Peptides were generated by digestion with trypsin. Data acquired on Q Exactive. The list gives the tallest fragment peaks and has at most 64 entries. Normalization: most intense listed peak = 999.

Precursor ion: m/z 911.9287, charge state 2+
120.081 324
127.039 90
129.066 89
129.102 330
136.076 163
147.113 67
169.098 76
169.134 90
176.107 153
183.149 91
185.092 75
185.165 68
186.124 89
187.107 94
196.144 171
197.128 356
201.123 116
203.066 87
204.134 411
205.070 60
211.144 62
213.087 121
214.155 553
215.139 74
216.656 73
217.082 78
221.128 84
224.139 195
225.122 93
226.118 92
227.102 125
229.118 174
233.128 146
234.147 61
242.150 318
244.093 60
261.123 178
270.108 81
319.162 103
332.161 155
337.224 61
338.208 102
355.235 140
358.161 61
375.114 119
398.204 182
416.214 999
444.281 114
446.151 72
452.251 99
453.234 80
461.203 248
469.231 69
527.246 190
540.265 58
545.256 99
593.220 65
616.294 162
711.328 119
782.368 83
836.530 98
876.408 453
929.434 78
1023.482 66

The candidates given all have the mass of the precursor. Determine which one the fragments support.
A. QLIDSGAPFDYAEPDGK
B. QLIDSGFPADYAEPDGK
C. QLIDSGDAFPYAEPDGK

C = QLIDSGDAFPYAEPDGK.

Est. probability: 0.99
Peak assignments:
| m/z | ion |
|---|---|
| 416.214 | y(4) |
| 214.155 | a(2) |
| 876.408 | y(8) |
| 204.134 | y(2) |
| 129.102 | y(1)-H2O |
| 120.081 | imm. F |
| 242.150 | b(2) |
| 461.203 | int PYAE |
| 224.139 | b(2)-H2O |
| 527.246 | y(5)-H2O |
| 398.204 | y(4)-H2O |
| 261.123 | int PY |
| 229.118 | int ID |
| 136.076 | imm. Y |
| 616.294 | y(6) |
| 332.161 | int PYA |
| 233.128 | int PY-CO |
| 355.235 | b(3) |
| 227.102 | int EP |
| 213.087 | int PD |
| 711.328 | b(7)-H2O |
| 375.114 | int DSGD |
| 201.123 | int ID-CO |
| 319.162 | y(3) |
| 338.208 | b(3)-NH3 |
| 545.256 | y(5) |
| 452.251 | b(4)-H2O |
| 187.107 | y(2)-NH3 |
| 225.122 | b(2)-NH3 |
| 186.124 | y(2)-H2O |
| 203.066 | int DS |
| 782.368 | b(8)-H2O |
| 270.108 | int PDG |
| 453.234 | b(4)-NH3 |
| 929.434 | b(9)-H2O |
| 185.092 | int PD-CO |
| 147.113 | y(1) |
| 1023.482 | y(9) |
| 337.224 | b(3)-H2O |
| 244.093 | int GDA |
| 540.265 | b(5)-NH3 |